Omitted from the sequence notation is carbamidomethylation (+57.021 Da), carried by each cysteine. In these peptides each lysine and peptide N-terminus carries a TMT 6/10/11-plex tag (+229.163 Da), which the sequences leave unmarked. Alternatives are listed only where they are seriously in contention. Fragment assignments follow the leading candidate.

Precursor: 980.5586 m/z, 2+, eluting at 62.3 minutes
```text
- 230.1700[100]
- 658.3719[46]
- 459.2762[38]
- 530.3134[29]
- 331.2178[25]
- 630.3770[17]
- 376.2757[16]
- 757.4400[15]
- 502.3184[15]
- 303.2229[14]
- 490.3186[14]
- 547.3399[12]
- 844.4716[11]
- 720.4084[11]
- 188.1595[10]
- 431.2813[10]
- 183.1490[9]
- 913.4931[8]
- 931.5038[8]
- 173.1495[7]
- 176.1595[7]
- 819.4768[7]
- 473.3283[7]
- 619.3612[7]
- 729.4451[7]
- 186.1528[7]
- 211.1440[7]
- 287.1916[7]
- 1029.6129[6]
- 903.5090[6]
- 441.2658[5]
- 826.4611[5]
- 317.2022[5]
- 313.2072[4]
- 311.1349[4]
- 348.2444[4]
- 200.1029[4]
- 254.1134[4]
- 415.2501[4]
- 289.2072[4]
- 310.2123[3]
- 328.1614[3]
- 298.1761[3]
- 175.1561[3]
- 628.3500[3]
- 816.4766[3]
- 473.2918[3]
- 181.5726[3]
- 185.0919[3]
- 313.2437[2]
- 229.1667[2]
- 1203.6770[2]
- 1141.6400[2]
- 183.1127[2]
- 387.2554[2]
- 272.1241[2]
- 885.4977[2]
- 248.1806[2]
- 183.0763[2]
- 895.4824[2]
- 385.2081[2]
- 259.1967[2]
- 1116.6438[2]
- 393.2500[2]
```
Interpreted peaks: y1 = 376.28; y2 = 490.32; y3 = 619.36; y4 = 720.41; y5 = 819.48; y7 = 1029.61; y8 = 1116.64; y9 = 1203.68; b1 = 331.22; b2 = 459.28; b3 = 530.31; b4 = 658.37; b5 = 757.44; b6 = 844.47; b7 = 931.50; b9 = 1141.64; y2-NH3 = 473.29; b2-H2O = 441.27; b6-H2O = 826.46; b7-H2O = 913.49; a1 = 303.22; a2 = 431.28; a3 = 502.32; a4 = 630.38; a5 = 729.45; a6 = 816.48; a7 = 903.51; internal-PI-CO = 183.15; internal-SP = 185.09; internal-QA = 200.10; internal-PI = 211.14; internal-SSP-H2O = 254.11; internal-SSP = 272.12; internal-SPI = 298.18; internal-PIV = 310.21; internal-QAQ = 328.16; internal-SSPI = 385.21; whole tag = 230.17
Assignment: TQAQVSSPIVTENK
How sure: 99%
Chemical formula: C79[13C]8H148N20[15N]2O28; Calculated mass: 1959.1043 Da; Explained intensity: 81%; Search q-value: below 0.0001; Source protein: Rho GTPase-activating protein 32 (Arhgap32, Q811P8); Organism: Mus musculus; Measured neutral mass: 1959.103 Da; Stretches of unproven order: P8-I9

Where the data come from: The sample was taken from Mus musculus. Sample details: strain: C57BL/6J background; material: hippocampus; time: postnatal day 20; extract: total proteome (phospho-enrichment flow-through), high-pH reversed-phase fraction; tmt mix: 5 control and 5 Ndr1/2 double knockout hippocampi; fraction: high-pH fraction 4. Enzyme used for proteolysis: trypsin. MS/MS on Orbitrap Eclipse, fragmentation by HCD.